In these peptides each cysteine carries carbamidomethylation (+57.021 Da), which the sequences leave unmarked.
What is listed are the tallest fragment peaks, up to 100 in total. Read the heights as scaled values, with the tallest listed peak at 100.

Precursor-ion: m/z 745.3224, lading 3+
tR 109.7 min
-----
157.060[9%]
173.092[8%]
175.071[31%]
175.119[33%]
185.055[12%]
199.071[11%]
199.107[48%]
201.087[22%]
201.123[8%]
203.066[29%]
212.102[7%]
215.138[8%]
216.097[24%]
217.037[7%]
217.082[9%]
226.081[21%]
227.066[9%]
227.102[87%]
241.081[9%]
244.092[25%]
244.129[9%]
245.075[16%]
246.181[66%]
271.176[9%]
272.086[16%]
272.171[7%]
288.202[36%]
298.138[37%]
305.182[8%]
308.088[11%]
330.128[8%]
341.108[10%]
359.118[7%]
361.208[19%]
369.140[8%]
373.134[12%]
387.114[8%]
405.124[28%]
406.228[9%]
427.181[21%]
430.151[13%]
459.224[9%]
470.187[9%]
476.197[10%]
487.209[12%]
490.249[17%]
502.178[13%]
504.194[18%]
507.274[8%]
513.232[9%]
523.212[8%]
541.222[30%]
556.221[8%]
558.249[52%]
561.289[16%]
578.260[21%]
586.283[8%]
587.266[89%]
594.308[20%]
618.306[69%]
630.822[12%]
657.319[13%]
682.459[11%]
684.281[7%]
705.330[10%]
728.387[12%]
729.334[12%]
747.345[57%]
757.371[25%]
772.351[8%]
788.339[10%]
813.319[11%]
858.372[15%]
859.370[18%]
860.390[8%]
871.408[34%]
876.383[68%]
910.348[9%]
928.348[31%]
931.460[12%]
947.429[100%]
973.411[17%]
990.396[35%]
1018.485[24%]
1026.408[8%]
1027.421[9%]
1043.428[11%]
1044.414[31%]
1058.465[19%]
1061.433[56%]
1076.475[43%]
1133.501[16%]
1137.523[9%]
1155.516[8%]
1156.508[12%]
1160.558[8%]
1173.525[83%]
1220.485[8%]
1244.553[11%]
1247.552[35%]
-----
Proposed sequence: DSSDVKDENAPEAEEGAEDVK (confident, 99%)
PTMs: none
Mass error: -2.3 ppm
Bonds covered: 15 of 20
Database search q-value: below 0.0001
Taxon: Danio rerio
Peak identities: 947.429 is y9, 587.266 is y11^2+, 227.102 is internal-PE, 1173.525 is y11, 618.306 is y6, 876.383 is y8, 246.181 is y2, 747.345 is y7, 1061.433 is b10, 199.107 is internal-PE-CO, 1076.475 is y10, 298.138 is internal-APE, 990.396 is b9, 1044.414 is b20^2+, 175.071 is a2, 203.066 is b2, 405.124 is b4, 244.092 is internal-EN, 216.097 is internal-EN-CO, 201.087 is internal-EA, 427.181 is internal-PEAE, 226.081 is internal-EN-H2O, 578.260 is y11-H2O^2+, 1058.465 is y10-H2O, 361.208 is y3, 859.370 is y8-NH3, 504.194 is b5, 490.249 is y4, 272.086 is b3-H2O, 245.075 is internal-DE, 561.289 is y5, 858.372 is y8-H2O, 1156.508 is y11-NH3, 185.055 is b2-H2O, 729.334 is y7-H2O, 373.134 is internal-GAED, 487.209 is internal-KDEN, 1043.428 is b10-H2O, 1244.553 is y12, 476.197 is a5, 341.108 is internal-DEN-H2O, 227.066 is internal-DE-H2O, 217.082 is internal-DE-CO, 244.129 is internal-KD, 173.092 is internal-EA-CO, 556.221 is internal-PEAEE, 1155.516 is y11-H2O, 330.128 is internal-EAE, 387.114 is b4-H2O, 359.118 is internal-DEN

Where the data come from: This one is from Danio rerio. Recorded for this sample: material: whole brain homogenate. The proteins were cleaved with trypsin. Acquired on Q Exactive.